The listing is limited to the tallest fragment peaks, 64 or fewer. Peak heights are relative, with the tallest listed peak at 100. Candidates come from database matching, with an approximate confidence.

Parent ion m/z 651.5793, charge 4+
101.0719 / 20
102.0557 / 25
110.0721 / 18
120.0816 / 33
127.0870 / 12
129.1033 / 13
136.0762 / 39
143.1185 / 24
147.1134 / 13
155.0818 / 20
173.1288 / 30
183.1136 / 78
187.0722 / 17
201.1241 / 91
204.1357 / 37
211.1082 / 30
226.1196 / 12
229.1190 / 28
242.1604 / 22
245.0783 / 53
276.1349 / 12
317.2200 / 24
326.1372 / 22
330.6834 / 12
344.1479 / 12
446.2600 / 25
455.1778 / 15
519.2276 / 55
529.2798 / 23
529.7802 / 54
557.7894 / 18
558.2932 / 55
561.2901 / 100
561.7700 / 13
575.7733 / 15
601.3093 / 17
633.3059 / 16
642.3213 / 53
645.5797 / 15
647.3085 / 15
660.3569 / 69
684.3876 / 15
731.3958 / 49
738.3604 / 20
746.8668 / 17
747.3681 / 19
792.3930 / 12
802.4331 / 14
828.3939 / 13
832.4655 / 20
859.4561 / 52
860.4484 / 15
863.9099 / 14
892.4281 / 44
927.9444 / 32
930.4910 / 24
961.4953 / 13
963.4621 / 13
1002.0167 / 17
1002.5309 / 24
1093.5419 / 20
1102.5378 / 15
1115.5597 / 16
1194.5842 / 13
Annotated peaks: 561.2901 is y5+, 201.1241 is a2+, 660.3569 is y6+, 245.0783 is internal-DE, 859.4561 is y9+, 731.3958 is y7+, 892.4281 is b16-H2O++, 136.0762 is imm. Y, 204.1357 is y2+, 927.9444 is b17-H2O++, 211.1082 is b2-H2O+, 229.1190 is b2+, 446.2600 is y4+, 102.0557 is a1+, 317.2200 is y3+, 930.4910 is y10+, 326.1372 is b3-H2O+, 101.0719 is imm. Q, 1093.5419 is y11+, 747.3681 is b13-H2O++ 13C, 110.0721 is imm. H, 1002.0167 is y19++, 746.8668 is b13-H2O++, 455.1778 is b4-H2O+, 863.9099 is b15-H2O++, 802.4331 is y8+, 129.1033 is y1-H2O+, 147.1134 is y1+, 828.3939 is b14-H2O++, 963.4621 is b18-H2O++, 344.1479 is b3+, 226.1196 is internal-QP, 792.3930 is y22+++, 330.6834 is y6++
Possible identities:
* EVDEQPQHPLHVTYAGAAVDELGK: almost certain
Mods: none | Molecular formula: C114H175N31O39 | Calculated mass: 2602.2663 Da | Precursor error: +8.3 ppm | Cleavages seen: 14 of 23 | Neutral mass: 2602.288 Da | Order not shown by the fragments: E1-V2, E4-Q5, P6-T13

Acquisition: The sample was obtained from Homo sapiens. Acquired with HCD fragmentation.